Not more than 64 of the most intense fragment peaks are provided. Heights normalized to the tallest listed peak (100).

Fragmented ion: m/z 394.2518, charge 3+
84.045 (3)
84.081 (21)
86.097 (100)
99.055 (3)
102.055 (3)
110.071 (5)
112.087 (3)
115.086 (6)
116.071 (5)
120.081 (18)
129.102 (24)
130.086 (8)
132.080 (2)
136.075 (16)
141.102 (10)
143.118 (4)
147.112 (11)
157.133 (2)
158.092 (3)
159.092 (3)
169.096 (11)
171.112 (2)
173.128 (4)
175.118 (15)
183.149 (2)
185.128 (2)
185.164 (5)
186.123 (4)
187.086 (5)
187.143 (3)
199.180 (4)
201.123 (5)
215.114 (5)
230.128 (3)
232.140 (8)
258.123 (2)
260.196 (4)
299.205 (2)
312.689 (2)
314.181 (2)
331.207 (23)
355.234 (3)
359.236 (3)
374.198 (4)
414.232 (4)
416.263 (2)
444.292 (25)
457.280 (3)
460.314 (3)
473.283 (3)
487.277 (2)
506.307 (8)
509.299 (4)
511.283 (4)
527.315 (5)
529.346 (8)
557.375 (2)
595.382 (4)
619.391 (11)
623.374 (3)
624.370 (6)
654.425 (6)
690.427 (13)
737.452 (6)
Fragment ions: 175.118 y1 +R | 232.140 y2 +G | 331.207 y3 +V | 444.292 y4 +I | 557.375 y5 +L | 654.425 y6 +P | 171.112 b2 +IG | 299.205 b3 +K | 527.315 b5 +LD | 624.370 b6 +P | 312.689 b6++ | 737.452 b7 +L | 158.092 y1-NH3 | 215.114 y2-NH3 | 314.181 y3-NH3 | 141.102 b3-H2O++ | 143.118 a2 | 186.123 int GK | 414.232 int GKLD | 84.081 imm(K-NH3) | 86.097 imm(L/I) | 112.087 imm(R-NH3)
Putative peptide: IGKLDPLIVGR, 0.99
Mods: none
Elemental formula: C54H97N15O14
Calculated mass: 1179.7339 Da
Mass error: -0.3 ppm
Bond coverage: 8 of 10
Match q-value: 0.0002

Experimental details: The protease used was trypsin. The fragmentation method was HCD, and the measurements were made on Q Exactive Plus.